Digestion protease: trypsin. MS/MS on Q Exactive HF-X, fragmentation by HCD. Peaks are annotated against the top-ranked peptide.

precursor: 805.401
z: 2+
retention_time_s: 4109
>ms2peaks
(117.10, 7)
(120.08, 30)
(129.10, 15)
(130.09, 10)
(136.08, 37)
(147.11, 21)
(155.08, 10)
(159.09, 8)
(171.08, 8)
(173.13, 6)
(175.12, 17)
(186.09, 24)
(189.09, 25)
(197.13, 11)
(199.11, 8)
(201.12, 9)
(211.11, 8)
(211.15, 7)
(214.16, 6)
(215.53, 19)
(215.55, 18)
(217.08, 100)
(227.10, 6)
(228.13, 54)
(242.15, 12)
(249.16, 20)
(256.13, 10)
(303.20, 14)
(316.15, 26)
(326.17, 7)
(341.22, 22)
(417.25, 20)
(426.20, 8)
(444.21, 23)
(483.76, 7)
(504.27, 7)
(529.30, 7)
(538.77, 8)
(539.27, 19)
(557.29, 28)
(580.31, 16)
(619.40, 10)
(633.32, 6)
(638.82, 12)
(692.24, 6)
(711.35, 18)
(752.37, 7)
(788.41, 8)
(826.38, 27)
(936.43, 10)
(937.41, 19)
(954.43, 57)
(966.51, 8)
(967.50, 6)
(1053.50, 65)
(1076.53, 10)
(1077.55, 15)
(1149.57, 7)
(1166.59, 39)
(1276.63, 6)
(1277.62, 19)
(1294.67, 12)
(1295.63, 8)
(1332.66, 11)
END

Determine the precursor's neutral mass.
1608.787 Da, from (m/z − 1.00728) × 2.

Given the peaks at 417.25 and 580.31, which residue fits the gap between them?
Gap 163.06: tyrosine (Y), residue mass 163.06.

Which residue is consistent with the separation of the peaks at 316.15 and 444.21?
A difference of 128.06 is observed; it matches glutamine (Q), residue mass 128.06.

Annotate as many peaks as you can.
147.11 -> y1+; 303.20 -> y3+; 417.25 -> y4+; 580.31 -> y5+; 711.35 -> y6+; 826.38 -> y7+; 954.43 -> y8+; 1053.50 -> y9+; 1166.59 -> y10+; 217.08 -> b2+; 316.15 -> b3+; 444.21 -> b4+; 557.29 -> b5+; 129.10 -> y1-H2O+; 130.09 -> y1-NH3+; 936.43 -> y8-H2O+; 937.41 -> y8-NH3+; 1149.57 -> y10-NH3+; 1276.63 -> y11-H2O+; 1277.62 -> y11-NH3+; 638.82 -> y11-H2O++; 426.20 -> b4-H2O+; 189.09 -> a2+; 214.16 -> int(QL-CO); 228.13 -> int(VQ); 242.15 -> int(QL); 341.22 -> int(VQL); 136.08 -> imm Y

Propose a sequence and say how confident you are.
1) SEVQLVQDMYNGVK	very strong, 99%

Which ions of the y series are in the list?
y1, y3, y4, y5, y6, y7, y8, y9 and y10.